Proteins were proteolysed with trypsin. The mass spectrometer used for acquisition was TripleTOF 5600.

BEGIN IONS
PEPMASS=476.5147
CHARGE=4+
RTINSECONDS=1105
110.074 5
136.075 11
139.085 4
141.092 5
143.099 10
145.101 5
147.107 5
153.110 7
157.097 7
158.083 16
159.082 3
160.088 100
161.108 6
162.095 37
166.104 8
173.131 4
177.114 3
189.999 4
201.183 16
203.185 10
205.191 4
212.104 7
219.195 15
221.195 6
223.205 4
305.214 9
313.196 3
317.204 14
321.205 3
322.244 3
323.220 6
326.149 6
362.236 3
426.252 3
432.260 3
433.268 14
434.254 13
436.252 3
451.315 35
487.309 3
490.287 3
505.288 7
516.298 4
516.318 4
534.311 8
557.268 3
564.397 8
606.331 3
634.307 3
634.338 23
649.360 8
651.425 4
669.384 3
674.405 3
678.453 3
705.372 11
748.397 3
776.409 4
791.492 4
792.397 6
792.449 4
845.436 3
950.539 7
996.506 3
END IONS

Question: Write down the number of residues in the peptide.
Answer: It contains 11 residues.

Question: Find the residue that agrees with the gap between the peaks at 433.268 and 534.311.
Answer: It works out to 101.043, which fits threonine (T) (residue mass 101.048).

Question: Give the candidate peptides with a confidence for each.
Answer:
  (+304.21)-QTYSTEPNNLK(+304.21) (99%)

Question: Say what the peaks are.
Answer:
- 451.315: y1 +K(+304.21)
- 564.397: y2 +L
- 433.268: b1 +(+304.21)-Q
- 534.311: b2 +T
- 669.384: a3
- 136.075: imm(Y)

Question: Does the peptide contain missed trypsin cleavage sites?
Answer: No missed cleavages.

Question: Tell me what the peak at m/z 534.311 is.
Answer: The peak at m/z 534.311 belongs to b2, i.e. the first 2 residues (QT), charge 1+.

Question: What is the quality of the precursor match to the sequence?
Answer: The calculated m/z equals 476.5150; accordingly, the error equals -0.6 ppm.